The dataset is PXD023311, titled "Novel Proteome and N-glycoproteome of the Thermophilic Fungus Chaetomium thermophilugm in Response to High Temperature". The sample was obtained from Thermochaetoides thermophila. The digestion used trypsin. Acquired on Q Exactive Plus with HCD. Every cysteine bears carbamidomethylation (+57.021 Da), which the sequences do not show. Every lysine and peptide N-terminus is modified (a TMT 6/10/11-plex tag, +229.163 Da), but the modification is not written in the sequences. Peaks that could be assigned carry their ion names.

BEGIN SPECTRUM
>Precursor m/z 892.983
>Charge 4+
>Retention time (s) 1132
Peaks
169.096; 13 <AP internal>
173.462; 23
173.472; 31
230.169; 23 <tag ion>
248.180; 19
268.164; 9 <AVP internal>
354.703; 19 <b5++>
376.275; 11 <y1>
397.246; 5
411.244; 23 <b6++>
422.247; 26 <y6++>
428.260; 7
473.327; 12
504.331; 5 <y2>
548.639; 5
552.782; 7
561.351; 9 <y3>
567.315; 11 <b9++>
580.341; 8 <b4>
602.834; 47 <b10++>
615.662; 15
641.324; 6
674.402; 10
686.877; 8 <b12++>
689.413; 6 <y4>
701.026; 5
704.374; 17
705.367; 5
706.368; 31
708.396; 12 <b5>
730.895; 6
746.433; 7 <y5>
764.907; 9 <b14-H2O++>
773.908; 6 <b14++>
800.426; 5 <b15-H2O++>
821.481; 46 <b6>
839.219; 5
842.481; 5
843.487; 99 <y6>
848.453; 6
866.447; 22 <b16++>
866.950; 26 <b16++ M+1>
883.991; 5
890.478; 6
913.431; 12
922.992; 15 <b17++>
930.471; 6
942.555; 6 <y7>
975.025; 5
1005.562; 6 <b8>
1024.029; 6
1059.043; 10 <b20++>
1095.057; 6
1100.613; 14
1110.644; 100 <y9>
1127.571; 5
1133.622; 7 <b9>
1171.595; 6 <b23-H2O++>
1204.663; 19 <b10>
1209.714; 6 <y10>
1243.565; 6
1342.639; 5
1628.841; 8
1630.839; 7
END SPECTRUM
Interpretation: AAHAQLPSQAPASSANLSNAATAVPAVPGQGQK (confident, 99%)
Modifications: only the fixed ones
Calculated mass: 3567.9163 Da
Share of listed intensity explained: 67%
Bond coverage: 20 of 32
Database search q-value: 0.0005
Organism: Chaetomium thermophilum
Neutral mass: 3567.903 Da